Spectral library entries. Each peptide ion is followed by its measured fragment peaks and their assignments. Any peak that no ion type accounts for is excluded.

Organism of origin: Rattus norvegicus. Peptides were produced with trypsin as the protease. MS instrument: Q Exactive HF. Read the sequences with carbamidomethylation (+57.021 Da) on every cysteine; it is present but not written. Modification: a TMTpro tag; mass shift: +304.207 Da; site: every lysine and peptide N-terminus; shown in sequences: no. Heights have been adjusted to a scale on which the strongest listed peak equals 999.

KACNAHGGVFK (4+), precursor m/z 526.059
[110.071, 999] Imm-H
[1153.663, 899] b5
[1082.626, 687] b4
[451.320, 503] y1
[598.388, 466] y2
[811.500, 459] y5
[1404.766, 443] b8
[1125.668, 409] a5
[1347.743, 241] b7
[1262.730, 238] a6
[1475.838, 196] a9
[754.478, 173] y4
[948.558, 147] y6
[1290.723, 143] b6
[305.214, 140] intact tag
[808.553, 125] b2
[968.586, 121] b3
[1503.836, 114] b9
[1054.632, 98] a4
[120.081, 95] Imm-F
[697.456, 85] y3
[1051.110, 73] precursor 2+
[737.516, 68] b1
[195.088, 49] internal-HG
Confidence in the match: 99%

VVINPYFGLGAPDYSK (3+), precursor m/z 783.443
[730.478, 999] b4
[913.495, 638] y5
[990.595, 214] b6
[616.435, 195] b3
[701.416, 186] y3
[827.531, 184] b5
[538.352, 174] y2
[503.351, 164] b2
[451.320, 156] y1
[120.081, 132] Imm-F
[962.600, 128] a6
[233.128, 126] internal-PY-CO
[1194.685, 118] b8
[816.443, 111] y4
[1041.554, 103] y7
[213.087, 102] internal-PD
[404.283, 88] b1
[1137.663, 75] b7
[136.076, 63] Imm-Y
[228.134, 51] internal-IN
[984.533, 47] y6
[305.214, 45] intact tag
[1177.657, 39] b8-NH3
[465.214, 38] internal-PYFG
[261.123, 36] internal-PY
[973.568, 36] b6-NH3
[185.092, 35] internal-PD-CO
[1211.658, 33] y9
[702.483, 25] a4
[895.482, 22] y5-H2O
[376.150, 22] internal-PDY
[1364.787, 22] b10
[1346.778, 19] b10-H2O
[376.288, 18] a1
[408.191, 18] internal-PYF
[1435.827, 16] b11
[226.119, 16] internal-GAP
[171.113, 15] internal-GL
[1307.770, 14] b9
Confidence in the match: 99%

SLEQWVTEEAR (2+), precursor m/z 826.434
[1651.861, 999] precursor
[762.432, 88] b4
[246.156, 77] y2
[175.119, 70] y1
[1018.495, 64] y8
[948.512, 52] b5
[634.373, 45] b3
[1260.623, 41] y10
[159.092, 39] Imm-W
[305.214, 39] intact tag
[1047.580, 38] b6
[1147.538, 36] y9
[890.437, 35] y7
[392.247, 33] b1
[375.199, 32] y3
[817.429, 27] precursor-H2O 2+
[605.289, 23] y5
[704.357, 21] y6
[1406.714, 21] b9
[1148.628, 20] b7
[505.331, 19] b2
[920.516, 18] a5
[158.092, 15] y1-NH3
[1277.671, 13] b8
[1001.470, 11] y8-NH3
Confidence in the match: 99%